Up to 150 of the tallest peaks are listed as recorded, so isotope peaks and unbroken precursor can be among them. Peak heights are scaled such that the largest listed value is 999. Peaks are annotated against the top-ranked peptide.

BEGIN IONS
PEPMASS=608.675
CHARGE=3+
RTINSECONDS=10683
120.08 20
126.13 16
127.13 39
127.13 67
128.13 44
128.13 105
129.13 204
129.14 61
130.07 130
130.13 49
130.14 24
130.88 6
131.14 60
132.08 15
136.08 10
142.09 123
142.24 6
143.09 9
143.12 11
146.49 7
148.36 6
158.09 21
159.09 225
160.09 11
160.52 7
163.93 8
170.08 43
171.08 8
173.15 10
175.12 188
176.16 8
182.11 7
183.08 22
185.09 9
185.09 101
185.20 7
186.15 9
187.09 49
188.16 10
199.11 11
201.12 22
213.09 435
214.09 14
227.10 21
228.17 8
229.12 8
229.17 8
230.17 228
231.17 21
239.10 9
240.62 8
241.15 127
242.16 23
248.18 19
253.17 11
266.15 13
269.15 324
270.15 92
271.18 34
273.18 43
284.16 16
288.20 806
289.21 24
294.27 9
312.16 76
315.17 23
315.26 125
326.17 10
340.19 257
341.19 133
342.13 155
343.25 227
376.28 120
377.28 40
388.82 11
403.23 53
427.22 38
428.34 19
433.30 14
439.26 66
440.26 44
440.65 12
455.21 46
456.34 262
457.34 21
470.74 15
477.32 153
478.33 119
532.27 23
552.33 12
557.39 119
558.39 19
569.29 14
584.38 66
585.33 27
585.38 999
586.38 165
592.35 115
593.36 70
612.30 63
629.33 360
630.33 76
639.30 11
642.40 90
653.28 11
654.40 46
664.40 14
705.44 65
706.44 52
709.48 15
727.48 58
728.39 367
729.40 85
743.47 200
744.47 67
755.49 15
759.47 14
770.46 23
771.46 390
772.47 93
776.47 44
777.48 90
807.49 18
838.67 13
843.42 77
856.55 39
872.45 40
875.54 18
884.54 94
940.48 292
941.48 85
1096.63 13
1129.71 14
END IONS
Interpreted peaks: reporter (126.13); reporter (127.13); reporter (127.13); reporter (128.13); reporter (128.13); reporter (129.13); reporter (129.14); reporter (130.13); reporter (130.14); reporter (131.14); y1-NH3 (158.09); imm. W (159.09); imm. W isotope (160.09); y1 (175.12); int. PD-CO (185.09); int. PE-CO (199.11); int. DI-CO (201.12); int. PD (213.09); int. PD isotope (214.09); int. PE (227.10); int. DI (229.12); tag ion (230.17); tag ion isotope (231.17); y2-NH3 (271.18); y2 (288.20); y2 isotope (289.21); int. PDV (312.16); y5++ (315.17); a1 (315.26); int. LPD (326.17); int. PED (342.13); b1 (343.25); y3 (403.23); a2 (428.34); int. PEDI (455.21); b2 (456.34); b2 isotope (457.34); y8++ (470.74); y4 (532.27); a3 (557.39); a3 isotope (558.39); b3 (585.38); b3 isotope (586.38); y5-NH3 (612.30); y5 (629.33); y5 isotope (630.33); int. PDVPED (653.28); y6 (728.39); y6 isotope (729.40); a4 (743.47); a4 isotope (744.47); b4 (771.46); b4 isotope (772.47); y7 (843.42); a5 (856.55); b5 (884.54); y8 (940.48); y8 isotope (941.48); b7 (1096.63)
Peptide matches:
  [TMT6plex]-LLEWLPDVPEDIR (0.99)
PTMs: a TMT 6/10/11-plex tag on the N-terminus
Formula: C82[13C]4H135N18[15N]O24
Calculated mass: 1823.0032 Da
Cleavages seen: 12 of 12

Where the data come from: This sample is of Homo sapiens origin. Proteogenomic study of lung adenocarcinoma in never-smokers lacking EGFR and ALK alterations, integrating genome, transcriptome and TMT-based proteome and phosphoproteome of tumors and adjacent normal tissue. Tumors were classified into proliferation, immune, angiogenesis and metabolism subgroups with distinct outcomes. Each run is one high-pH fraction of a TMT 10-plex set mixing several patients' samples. Sample details: material: lung tissue; clinical group: never-smoker lung adenocarcinoma without EGFR or ALK alteration; extract: tryptic peptides, high-pH reversed-phase fraction, global proteome; fraction: 21. The protein sample was treated with trypsin for digestion. Setup: Q Exactive, HCD.